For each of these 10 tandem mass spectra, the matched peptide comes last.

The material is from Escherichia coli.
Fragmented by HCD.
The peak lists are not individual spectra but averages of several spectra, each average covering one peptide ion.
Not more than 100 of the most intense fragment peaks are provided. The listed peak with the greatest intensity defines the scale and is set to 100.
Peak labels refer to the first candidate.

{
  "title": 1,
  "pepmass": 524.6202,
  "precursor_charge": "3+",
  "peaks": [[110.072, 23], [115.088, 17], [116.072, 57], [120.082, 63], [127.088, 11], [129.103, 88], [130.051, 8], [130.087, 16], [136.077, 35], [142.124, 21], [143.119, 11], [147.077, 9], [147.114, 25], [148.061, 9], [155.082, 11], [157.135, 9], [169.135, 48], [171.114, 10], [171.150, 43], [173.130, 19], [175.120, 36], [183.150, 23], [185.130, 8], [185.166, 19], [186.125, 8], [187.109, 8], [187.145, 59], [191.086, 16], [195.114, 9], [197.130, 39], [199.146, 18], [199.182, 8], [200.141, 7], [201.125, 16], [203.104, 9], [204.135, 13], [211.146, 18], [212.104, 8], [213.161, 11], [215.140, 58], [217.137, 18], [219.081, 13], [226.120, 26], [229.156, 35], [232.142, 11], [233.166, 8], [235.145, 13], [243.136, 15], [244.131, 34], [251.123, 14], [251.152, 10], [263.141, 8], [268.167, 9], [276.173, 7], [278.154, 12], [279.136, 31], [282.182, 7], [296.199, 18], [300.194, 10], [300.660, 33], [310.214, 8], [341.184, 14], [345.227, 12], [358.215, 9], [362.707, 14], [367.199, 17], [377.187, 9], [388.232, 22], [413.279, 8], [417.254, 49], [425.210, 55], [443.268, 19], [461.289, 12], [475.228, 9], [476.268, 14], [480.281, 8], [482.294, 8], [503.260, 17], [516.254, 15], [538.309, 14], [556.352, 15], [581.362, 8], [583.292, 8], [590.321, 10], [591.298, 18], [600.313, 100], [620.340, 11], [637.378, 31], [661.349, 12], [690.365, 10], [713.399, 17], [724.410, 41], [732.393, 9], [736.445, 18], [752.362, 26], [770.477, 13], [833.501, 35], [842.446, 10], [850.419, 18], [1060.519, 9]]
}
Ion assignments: y1+ 175.120 | y3+ 388.232 | y4+ 503.260 | y5+ 600.313 | y5++ 300.660 | y6+ 713.399 | y7+ 842.446 | y9+ 1060.519 | b2+ 199.146 | b3+ 300.194 | b4+ 413.279 | y5-NH3+ 583.292 | b3-H2O+ 282.182 | a2+ 171.150
Ranked matches:
  VVTLVSMELPDNVR (99%)
Modifications: none | Share of listed intensity explained: 17% | Backbone bonds with an ion: 10 of 13 | Taxon: Escherichia coli

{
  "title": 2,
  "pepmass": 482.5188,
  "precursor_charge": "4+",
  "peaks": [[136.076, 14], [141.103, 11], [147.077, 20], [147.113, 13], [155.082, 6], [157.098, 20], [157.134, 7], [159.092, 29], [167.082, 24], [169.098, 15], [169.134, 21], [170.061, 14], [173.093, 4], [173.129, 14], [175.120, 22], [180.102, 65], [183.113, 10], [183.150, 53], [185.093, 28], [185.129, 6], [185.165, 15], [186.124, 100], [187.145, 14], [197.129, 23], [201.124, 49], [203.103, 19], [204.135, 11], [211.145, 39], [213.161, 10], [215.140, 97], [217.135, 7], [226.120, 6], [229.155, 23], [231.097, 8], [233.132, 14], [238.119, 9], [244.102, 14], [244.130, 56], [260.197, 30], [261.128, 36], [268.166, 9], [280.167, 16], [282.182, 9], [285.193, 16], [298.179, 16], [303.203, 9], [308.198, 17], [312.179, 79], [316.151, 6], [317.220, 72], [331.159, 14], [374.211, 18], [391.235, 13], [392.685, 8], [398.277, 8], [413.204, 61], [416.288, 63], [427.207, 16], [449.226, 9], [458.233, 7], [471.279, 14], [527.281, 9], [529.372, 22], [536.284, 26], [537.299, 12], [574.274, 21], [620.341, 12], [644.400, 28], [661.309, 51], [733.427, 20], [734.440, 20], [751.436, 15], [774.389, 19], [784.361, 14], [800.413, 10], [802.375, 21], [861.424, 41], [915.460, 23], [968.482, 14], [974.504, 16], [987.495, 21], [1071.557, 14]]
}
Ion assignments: y2+ 260.197 | y3+ 317.220 | y4+ 416.288 | y5+ 529.372 | y6+ 644.400 | b7+ 802.375 | b8+ 915.460 | b8++ 458.233 | y4-H2O+ 398.277 | b7-H2O+ 784.361 | b7-H2O++ 392.685 | b8-H2O++ 449.226 | b9-H2O+ 968.482 | a7+ 774.389 | int. PSL-H2O 280.167 | int. LAP 282.182 | int. VGK 285.193 | int. PSL 298.179 | int. SLD 316.151 | int. PSLD 413.204 | imm(W) 159.092
Ranked matches:
  WKEGEATLAPSLDLVGKI (90%)
Modifications: none | Share of listed intensity explained: 26% | Backbone bonds with an ion: 7 of 17 | Taxon: Escherichia coli

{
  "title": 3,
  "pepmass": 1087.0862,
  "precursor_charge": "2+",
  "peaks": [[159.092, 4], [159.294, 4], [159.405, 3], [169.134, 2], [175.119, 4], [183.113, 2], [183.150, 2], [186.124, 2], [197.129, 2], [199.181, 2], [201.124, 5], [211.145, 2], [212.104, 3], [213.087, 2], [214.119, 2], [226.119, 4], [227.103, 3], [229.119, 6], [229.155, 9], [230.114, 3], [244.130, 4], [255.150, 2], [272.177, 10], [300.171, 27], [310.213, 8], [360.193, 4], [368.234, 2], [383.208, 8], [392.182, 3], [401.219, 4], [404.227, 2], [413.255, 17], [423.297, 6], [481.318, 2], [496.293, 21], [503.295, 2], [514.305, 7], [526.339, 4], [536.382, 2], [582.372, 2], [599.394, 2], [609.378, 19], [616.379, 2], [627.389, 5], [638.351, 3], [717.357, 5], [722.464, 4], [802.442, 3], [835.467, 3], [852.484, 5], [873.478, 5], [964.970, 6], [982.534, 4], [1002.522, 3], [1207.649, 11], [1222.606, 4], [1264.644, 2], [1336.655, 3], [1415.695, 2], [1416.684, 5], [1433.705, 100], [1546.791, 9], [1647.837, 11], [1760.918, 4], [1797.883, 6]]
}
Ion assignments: y1+ 175.119 | y4+ 404.227 | y5+ 503.295 | y6+ 616.379 | y8+ 802.442 | y9+ 873.478 | y10+ 1002.522 | y12+ 1222.606 | y13+ 1336.655 | y14+ 1433.705 | y14++ 717.357 | y15+ 1546.791 | y16+ 1647.837 | y17+ 1760.918 | b2+ 300.171 | b3+ 413.255 | b4+ 526.339 | b5+ 627.389 | y14-H2O+ 1415.695 | y14-NH3+ 1416.684 | b5-H2O+ 609.378 | b6-H2O+ 722.464 | a2+ 272.177 | a5+ 599.394 | int. IP-CO 183.150 | int. IP 211.145 | int. PN 212.104 | int. ASA 230.114 | imm(W) 159.092
Ranked matches:
  WLILTIPNGYEAGEIVASAR (99%)
Modifications: none | Share of listed intensity explained: 62% | Backbone bonds with an ion: 14 of 19 | Taxon: Escherichia coli

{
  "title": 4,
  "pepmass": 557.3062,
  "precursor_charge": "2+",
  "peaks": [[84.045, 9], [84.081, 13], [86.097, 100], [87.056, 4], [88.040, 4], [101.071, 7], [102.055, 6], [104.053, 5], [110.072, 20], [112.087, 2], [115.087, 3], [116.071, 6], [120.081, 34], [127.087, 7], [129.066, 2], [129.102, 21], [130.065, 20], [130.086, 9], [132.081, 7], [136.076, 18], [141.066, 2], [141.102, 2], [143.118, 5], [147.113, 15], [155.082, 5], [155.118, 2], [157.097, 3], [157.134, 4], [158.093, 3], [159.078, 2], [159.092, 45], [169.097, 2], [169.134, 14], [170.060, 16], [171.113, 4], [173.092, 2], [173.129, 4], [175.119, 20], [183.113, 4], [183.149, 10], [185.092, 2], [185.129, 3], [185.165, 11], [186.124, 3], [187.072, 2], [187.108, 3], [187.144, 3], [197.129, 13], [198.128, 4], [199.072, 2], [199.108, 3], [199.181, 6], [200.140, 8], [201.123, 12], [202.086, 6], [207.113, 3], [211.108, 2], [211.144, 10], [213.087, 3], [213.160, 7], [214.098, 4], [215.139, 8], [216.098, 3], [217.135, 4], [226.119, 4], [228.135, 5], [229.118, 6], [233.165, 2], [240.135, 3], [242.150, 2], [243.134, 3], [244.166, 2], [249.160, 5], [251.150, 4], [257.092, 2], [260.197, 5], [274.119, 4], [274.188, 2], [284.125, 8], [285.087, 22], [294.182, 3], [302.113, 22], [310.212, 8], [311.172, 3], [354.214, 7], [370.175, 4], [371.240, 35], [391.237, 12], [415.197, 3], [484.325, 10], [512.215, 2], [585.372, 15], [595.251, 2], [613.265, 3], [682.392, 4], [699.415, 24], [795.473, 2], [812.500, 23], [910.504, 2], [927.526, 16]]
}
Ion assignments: y1+ 175.119 | y2+ 274.188 | y3+ 371.240 | y4+ 484.325 | y5+ 585.372 | y6+ 699.415 | y7+ 812.500 | y8+ 927.526 | b2+ 302.113 | b3+ 415.197 | y1-NH3+ 158.093 | y3-NH3+ 354.214 | y6-NH3+ 682.392 | y7-NH3+ 795.473 | y8-NH3+ 910.504 | b4-NH3+ 512.215 | b5-NH3+ 613.265 | a2+ 274.119 | int. IPV 310.212 | imm(L/I) 86.097 | imm(N) 87.056 | imm(D) 88.040 | imm(R-NH3) 112.087 | imm(W) 159.092
Ranked matches:
  WDLNTIPVR (99%)
Modifications: none | Share of listed intensity explained: 42% | Backbone bonds with an ion: 8 of 8 | Taxon: Escherichia coli

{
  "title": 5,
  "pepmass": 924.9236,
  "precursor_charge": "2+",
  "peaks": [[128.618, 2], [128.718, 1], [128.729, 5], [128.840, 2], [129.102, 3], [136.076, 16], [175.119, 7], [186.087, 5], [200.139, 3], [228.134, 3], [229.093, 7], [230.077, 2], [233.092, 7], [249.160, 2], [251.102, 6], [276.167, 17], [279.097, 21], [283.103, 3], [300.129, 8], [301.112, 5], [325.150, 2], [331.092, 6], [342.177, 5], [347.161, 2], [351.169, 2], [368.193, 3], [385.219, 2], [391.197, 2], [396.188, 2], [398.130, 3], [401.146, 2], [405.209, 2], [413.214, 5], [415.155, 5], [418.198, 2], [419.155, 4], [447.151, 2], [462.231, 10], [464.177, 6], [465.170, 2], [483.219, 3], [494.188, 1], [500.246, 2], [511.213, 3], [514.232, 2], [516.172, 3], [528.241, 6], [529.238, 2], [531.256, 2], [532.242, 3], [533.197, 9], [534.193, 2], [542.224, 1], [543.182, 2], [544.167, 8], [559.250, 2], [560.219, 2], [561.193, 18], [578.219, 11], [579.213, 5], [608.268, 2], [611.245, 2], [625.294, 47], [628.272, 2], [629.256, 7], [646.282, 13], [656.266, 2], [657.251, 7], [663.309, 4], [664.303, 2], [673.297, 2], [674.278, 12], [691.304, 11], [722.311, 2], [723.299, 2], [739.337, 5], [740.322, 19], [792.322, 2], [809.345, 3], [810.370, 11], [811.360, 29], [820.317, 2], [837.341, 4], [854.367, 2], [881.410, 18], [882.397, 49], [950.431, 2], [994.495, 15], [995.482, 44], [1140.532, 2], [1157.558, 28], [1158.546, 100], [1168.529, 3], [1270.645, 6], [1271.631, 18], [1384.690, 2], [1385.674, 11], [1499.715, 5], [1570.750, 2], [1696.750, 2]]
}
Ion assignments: y1+ 175.119 | y2+ 276.167 | y3+ 405.209 | y4+ 462.231 | y5+ 625.294 | y6+ 740.322 | y7+ 811.360 | y8+ 882.397 | y9+ 995.482 | y10+ 1158.546 | y11+ 1271.631 | y12+ 1385.674 | y13+ 1499.715 | y14+ 1570.750 | b2+ 279.097 | b4+ 464.177 | b5+ 578.219 | b6+ 691.304 | b7+ 854.367 | y5-NH3+ 608.268 | y6-H2O+ 722.311 | y6-NH3+ 723.299 | y10-H2O+ 1140.532 | b4-NH3+ 447.151 | b5-NH3+ 561.193 | b6-H2O+ 673.297 | b6-NH3+ 674.278 | b7-NH3+ 837.341 | b8-NH3+ 950.431 | a2+ 251.102 | a6+ 663.309 | int. AN 186.087 | int. NI-CO 200.139 | int. NI 228.134 | int. NN 229.093 | int. ANN 300.129 | int. DAN 301.112 | int. NNI 342.177 | int. NIY 391.197 | int. ANNI 413.214 | int. DANN 415.155 | imm(Y) 136.076 | b5+ M+1 579.213 | a6+ M+1 664.303
Ranked matches:
  YDANNIYLAAN[Deamidated]YGETR (99%)
Modifications: deamidation on N11 | Share of listed intensity explained: 69% | Backbone bonds with an ion: 14 of 15 | Taxon: Escherichia coli

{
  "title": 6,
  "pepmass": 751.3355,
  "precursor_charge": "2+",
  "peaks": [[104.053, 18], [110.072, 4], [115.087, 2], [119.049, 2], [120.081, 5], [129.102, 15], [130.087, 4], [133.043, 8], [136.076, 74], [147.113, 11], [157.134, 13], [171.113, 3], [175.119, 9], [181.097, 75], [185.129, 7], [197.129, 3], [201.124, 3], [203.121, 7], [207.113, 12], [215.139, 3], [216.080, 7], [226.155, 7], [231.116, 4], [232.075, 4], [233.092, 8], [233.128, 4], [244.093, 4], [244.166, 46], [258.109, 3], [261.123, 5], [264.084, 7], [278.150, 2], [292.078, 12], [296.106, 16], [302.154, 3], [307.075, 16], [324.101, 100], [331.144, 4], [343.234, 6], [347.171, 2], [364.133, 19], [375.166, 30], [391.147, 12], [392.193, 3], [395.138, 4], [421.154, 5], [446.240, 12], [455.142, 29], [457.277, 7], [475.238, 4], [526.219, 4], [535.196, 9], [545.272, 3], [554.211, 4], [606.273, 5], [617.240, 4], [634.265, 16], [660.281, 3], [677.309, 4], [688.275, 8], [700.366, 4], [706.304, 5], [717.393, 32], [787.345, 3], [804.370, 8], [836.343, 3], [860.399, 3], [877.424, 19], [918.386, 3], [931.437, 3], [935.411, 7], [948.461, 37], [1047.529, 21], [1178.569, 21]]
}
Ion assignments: y1+ 147.113 | y2+ 244.166 | y3+ 343.234 | y4+ 457.277 | y6+ 717.393 | y7+ 877.424 | y8+ 948.461 | y9+ 1047.529 | y10+ 1178.569 | b2+ 324.101 | b3+ 455.142 | b4+ 554.211 | y1-H2O+ 129.102 | y1-NH3+ 130.087 | y2-H2O+ 226.155 | y6-NH3+ 700.366 | y7-NH3+ 860.399 | y8-NH3+ 931.437 | a2+ 296.106 | a4+ 526.219 | int. VA 171.113 | int. VP 197.129 | int. MV-CO 203.121 | int. MV 231.116 | int. AC[Carbamidomethyl] 232.075 | int. PY-CO 233.128 | int. PY 261.123 | int. C[Carbamidomethyl]M-CO 264.084 | int. C[Carbamidomethyl]M 292.078 | int. MVA 302.154 | int. VAC[Carbamidomethyl] 331.144 | int. PYN 375.166 | int. C[Carbamidomethyl]MV 391.147 | int. C[Carbamidomethyl]PY 421.154 | int. C[Carbamidomethyl]PYN 535.196 | imm(M) 104.053 | imm(C(cam)) 133.043 | imm(Y) 136.076
Ranked matches:
  YC[Carbamidomethyl]MVAC[Carbamidomethyl]PYNVPK (99%)
Modifications: carbamidomethylation on C2 and carbamidomethylation on C6 | Share of listed intensity explained: 67% | Backbone bonds with an ion: 9 of 11 | Taxon: Escherichia coli

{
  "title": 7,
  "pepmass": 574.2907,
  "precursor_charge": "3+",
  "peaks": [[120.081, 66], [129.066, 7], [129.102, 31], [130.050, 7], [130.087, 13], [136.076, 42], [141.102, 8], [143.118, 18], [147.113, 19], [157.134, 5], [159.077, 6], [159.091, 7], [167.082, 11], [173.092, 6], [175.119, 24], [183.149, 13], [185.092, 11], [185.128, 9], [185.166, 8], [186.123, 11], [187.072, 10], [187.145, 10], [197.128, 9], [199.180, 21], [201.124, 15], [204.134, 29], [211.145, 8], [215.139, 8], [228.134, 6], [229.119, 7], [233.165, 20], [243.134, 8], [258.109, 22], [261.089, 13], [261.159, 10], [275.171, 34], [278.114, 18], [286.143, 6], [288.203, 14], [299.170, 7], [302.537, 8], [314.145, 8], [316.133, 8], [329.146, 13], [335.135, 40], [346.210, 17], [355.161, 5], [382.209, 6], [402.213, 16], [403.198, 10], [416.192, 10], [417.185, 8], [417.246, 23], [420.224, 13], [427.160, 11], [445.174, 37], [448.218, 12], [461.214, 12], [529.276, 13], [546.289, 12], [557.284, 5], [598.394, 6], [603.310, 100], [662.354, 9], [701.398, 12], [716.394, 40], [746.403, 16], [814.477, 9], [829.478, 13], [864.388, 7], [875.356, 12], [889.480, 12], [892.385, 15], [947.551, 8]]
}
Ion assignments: y1+ 147.113 | y2+ 204.134 | y3+ 275.171 | y4+ 346.210 | y5+ 417.246 | y6+ 546.289 | y7+ 603.310 | y8+ 716.394 | y9+ 829.478 | b2+ 278.114 | b3+ 335.135 | b4+ 448.218 | b8+ 892.385 | y1-H2O+ 129.102 | y1-NH3+ 130.087 | y2-H2O+ 186.123 | b2-NH3+ 261.089 | b8-NH3+ 875.356 | a4+ 420.224 | a8+ 864.388 | int. AG 129.066 | int. GE-CO 159.077 | int. PS-H2O 167.082 | int. IP-CO 183.149 | int. PS 185.092 | int. GE 187.072 | int. IP 211.145 | int. EI-CO 215.139 | int. EI 243.134 | int. GEA 258.109 | int. PSM 316.133 | int. GEAA 329.146 | int. NGIP 382.209 | int. PSME 445.174 | int. SMEI 461.214 | imm(Y) 136.076
Ranked matches:
  YNGIPSMEILGEAAAGK (99%)
Modifications: none | Share of listed intensity explained: 61% | Backbone bonds with an ion: 12 of 16 | Taxon: Escherichia coli

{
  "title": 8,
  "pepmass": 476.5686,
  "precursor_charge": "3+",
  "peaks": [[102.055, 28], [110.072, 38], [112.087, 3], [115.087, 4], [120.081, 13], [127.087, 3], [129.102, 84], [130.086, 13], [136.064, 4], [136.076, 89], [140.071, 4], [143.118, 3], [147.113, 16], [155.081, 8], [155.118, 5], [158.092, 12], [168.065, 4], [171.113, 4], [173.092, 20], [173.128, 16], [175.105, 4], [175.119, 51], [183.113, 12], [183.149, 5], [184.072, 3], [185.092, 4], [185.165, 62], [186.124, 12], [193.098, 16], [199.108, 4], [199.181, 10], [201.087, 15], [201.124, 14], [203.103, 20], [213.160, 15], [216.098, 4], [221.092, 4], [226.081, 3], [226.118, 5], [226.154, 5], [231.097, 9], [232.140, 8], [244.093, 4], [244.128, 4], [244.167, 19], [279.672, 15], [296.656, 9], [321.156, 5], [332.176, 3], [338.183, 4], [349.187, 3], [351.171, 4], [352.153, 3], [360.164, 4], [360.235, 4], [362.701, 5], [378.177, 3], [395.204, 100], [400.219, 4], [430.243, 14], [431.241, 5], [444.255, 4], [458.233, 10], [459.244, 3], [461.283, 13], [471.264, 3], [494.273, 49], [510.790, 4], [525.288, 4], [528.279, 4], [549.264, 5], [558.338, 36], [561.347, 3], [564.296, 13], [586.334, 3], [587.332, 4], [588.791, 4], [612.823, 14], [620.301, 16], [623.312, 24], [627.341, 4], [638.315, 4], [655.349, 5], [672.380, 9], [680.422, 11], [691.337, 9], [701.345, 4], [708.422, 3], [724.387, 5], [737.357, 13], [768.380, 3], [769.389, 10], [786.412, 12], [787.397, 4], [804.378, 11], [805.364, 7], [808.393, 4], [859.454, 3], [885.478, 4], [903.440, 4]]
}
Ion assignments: y1+ 175.119 | y2+ 338.183 | y3+ 395.204 | y4+ 494.273 | y5+ 623.312 | y6+ 737.357 | y7+ 808.393 | b2+ 221.092 | b3+ 349.187 | b5+ 549.264 | b6+ 620.301 | b7+ 691.337 | y1-NH3+ 158.092 | y2-NH3+ 321.156 | y3-NH3+ 378.177 | a2+ 193.098 | int. KEAA 400.219 | imm(E) 102.055 | imm(R-NH3) 112.087 | imm(Y) 136.076
Ranked matches:
  YGKEAAANEVGYR (99%)
Modifications: none | Share of listed intensity explained: 36% | Backbone bonds with an ion: 10 of 12 | Taxon: Escherichia coli

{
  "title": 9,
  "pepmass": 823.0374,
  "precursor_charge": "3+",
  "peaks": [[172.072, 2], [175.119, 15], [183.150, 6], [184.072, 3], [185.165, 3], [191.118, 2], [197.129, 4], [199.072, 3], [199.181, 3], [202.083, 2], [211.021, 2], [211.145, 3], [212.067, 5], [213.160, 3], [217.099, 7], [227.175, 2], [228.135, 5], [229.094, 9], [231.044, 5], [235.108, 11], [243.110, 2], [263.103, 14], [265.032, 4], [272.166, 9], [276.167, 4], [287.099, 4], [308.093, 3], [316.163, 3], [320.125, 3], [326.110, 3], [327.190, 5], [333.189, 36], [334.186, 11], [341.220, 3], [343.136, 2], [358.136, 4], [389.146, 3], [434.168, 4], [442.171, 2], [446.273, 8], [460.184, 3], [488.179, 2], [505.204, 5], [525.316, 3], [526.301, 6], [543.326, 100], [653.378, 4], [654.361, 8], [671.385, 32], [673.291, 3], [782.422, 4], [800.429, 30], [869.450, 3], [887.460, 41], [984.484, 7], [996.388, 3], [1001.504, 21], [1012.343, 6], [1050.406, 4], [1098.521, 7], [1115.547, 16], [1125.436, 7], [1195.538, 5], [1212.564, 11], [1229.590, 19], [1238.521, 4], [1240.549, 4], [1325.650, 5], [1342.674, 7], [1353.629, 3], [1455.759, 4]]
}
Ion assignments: y1+ 175.119 | y2+ 276.167 | y3+ 333.189 | y4+ 446.273 | y5+ 543.326 | y5++ 272.166 | y6+ 671.385 | y7+ 800.429 | y8+ 887.460 | y9+ 1001.504 | y10+ 1115.547 | y11+ 1229.590 | y12+ 1342.674 | y13+ 1455.759 | b2+ 263.103 | b3+ 320.125 | b4+ 434.168 | b5+ 505.204 | b7+ 1012.343 | b8+ 1125.436 | b9+ 1238.521 | y3-NH3+ 316.163 | y5-H2O+ 525.316 | y5-NH3+ 526.301 | y6-H2O+ 653.378 | y6-NH3+ 654.361 | y6-H2O++ 327.190 | y7-H2O+ 782.422 | y8-H2O+ 869.450 | y9-NH3+ 984.484 | y10-NH3+ 1098.521 | y11-NH3+ 1212.564 | y12-NH3+ 1325.650 | b5-NH3+ 488.179 | a2+ 235.108 | int. GN 172.072 | int. PI-CO 183.150 | int. NS-H2O 184.072 | int. VL-CO 185.165 | int. LL-CO 199.181 | int. NS 202.083 | int. PI 211.145 | int. VL 213.160 | int. LL 227.175 | int. LN 228.135 | int. NN 229.094 | int. GNA 243.110 | int. DGN 287.099 | int. LLN 341.220 | int. NNN 343.136 | int. DGNA 358.136 | y3+ M+1 334.186
Ranked matches:
  FDGNAC[Glutathione]VLLNNNSEQPIGTR (99%)
Modifications: glutathionylation on C6 | Share of listed intensity explained: 89% | Backbone bonds with an ion: 17 of 19 | Taxon: Escherichia coli

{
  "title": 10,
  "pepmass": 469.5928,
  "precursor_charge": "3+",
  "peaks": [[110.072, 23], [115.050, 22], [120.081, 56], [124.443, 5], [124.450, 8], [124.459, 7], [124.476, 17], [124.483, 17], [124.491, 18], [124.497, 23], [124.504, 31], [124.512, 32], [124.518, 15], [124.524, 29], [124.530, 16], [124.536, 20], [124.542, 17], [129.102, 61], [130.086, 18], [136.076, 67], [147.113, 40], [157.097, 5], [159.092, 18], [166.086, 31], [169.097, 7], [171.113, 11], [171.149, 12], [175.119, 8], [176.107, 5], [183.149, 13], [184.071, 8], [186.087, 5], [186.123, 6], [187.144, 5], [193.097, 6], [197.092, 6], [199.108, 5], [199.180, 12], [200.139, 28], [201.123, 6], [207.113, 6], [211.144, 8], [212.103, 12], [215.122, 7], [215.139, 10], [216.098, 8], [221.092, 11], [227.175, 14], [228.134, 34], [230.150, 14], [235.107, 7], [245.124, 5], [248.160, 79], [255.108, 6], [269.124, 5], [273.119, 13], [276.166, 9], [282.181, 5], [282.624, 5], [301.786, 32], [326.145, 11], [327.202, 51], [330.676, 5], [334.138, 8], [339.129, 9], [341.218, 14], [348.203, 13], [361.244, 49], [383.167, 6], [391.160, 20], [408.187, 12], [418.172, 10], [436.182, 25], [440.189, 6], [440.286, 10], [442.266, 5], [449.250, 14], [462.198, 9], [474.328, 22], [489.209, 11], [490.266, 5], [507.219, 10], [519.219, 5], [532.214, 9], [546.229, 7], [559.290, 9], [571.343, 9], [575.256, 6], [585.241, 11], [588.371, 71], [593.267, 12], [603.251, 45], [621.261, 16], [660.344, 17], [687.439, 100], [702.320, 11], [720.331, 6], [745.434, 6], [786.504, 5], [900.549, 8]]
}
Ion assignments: y1+ 147.113 | y2+ 248.160 | y3+ 361.244 | y4+ 474.328 | y5+ 588.371 | y6+ 687.439 | y7+ 786.504 | y9+ 900.549 | b2+ 221.092 | b5+ 436.182 | b6+ 507.219 | b8+ 621.261 | b9+ 720.331 | y1-H2O+ 129.102 | y1-NH3+ 130.086 | y2-H2O+ 230.150 | y5-NH3+ 571.343 | y9-NH3++ 442.266 | b5-H2O+ 418.172 | b6-H2O+ 489.209 | b7-H2O+ 546.229 | b8-H2O+ 603.251 | b9-H2O+ 702.320 | a2+ 193.097 | a5+ 408.187 | a8+ 593.267 | int. AGG 186.087 | int. SGA 216.098 | int. GSGA 273.119 | int. VNI 327.202 | int. NII 341.218 | int. VNII 440.286 | imm(Y) 136.076
Ranked matches:
  YGSGAAGGVVNIITK (99%)
Modifications: none | Share of listed intensity explained: 49% | Backbone bonds with an ion: 10 of 14